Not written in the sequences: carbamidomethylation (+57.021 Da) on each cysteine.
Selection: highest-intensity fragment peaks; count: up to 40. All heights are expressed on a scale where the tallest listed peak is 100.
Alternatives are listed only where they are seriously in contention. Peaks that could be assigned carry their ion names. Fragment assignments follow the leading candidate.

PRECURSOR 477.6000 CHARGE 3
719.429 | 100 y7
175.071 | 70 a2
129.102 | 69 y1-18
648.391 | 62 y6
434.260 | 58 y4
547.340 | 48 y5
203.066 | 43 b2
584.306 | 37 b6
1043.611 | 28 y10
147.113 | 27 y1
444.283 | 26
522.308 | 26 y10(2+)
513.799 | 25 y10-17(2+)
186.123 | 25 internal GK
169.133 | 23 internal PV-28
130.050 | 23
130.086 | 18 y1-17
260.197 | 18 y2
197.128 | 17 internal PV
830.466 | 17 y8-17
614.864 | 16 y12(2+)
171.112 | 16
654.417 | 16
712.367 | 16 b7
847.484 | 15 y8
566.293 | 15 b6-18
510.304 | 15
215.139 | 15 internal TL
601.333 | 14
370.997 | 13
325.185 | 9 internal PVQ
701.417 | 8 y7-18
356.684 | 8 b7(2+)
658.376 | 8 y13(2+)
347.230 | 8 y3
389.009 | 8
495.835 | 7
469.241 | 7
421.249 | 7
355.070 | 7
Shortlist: {"DSGKPVQATLSSLK": "confident, 99%"}
Error: +0.4 ppm
Protein: RCC1 and BTB domain-containing protein 2 (RCBTB2, O95199)
Residues: 11-24
Protein's organism: Homo sapiens
Measured neutral mass: 1429.778 Da
Residues whose order the peaks leave open: G3-K4, P5-V6

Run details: Species sampled: Homo sapiens. Spectra were acquired by HCD fragmentation.